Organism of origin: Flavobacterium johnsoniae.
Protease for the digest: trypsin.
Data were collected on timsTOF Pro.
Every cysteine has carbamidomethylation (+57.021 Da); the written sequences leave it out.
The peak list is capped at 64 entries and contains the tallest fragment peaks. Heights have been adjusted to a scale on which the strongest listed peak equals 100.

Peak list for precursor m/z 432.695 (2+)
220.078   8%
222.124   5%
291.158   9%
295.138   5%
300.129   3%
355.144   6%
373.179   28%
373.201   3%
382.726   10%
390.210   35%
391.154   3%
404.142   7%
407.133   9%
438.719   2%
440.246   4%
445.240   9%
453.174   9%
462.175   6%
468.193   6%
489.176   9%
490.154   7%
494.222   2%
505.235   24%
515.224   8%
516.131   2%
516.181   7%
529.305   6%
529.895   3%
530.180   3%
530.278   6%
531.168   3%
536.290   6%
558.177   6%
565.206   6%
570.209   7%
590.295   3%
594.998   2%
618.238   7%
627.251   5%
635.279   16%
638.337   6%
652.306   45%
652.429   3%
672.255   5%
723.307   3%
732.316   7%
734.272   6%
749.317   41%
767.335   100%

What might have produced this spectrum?
PDFDTNR [confident, 98%]

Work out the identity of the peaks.
373.179 [y3-17], 390.210 [y3], 505.235 [y4], 635.279 [y5-17], 652.306 [y5], 672.255 [b6-18], 749.317 [y6-18], 767.335 [y6]

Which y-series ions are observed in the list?
y3, y4, y5 and y6.